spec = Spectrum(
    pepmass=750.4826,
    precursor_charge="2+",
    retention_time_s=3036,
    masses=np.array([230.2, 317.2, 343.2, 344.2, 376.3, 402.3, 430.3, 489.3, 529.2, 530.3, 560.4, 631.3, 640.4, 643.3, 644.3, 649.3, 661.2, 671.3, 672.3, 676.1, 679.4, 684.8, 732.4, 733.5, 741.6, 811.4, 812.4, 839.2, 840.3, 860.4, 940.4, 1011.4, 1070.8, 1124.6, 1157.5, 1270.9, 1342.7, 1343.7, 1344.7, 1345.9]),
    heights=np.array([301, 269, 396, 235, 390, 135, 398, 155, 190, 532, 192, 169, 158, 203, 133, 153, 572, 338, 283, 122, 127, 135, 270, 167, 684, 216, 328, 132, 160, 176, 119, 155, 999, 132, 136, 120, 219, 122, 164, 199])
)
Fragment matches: 376.3 (y1 +K[TMT6plex]), 489.3 (y2 +L), 560.4 (y3 +A), 631.3 (y4 +A), 860.4 (y6 +TQ), 1070.8 (y8 +PL), 317.2 (b1 +[TMT6plex]-S), 430.3 (b2 +L), 640.4 (b4 +PL), 940.4 (b7 +TQA), 1011.4 (b8 +A), 1124.6 (b9 +L), 402.3 (a2), 741.6 (precursor-H2O++)
Possible peptides:
  [TMT6plex]-SLPLTQAALK[TMT6plex] (confidence 0.99)
Chemical formula: C63[13C]8H124N14[15N]2O18
Monoisotopic mass: 1498.9489 Da
Cleavages seen: 7 of 9
Precursor neutral mass: 1498.951 Da
Residues the ladder does not order: P3-L4, T5-Q6

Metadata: Biological source: Homo sapiens. Sample details: material: cells (streptavidin-enriched proximity-labeled proteins); genotype: doxycycline-inducible AT1R-APEX overexpression; extract: biotin-streptavidin enrichment; method: TMT multiplexed labeling, Orbitrap. Digestion enzyme: trypsin. Fragmentation = CID. The fragment scans are low resolution (about ±0.5 m/z).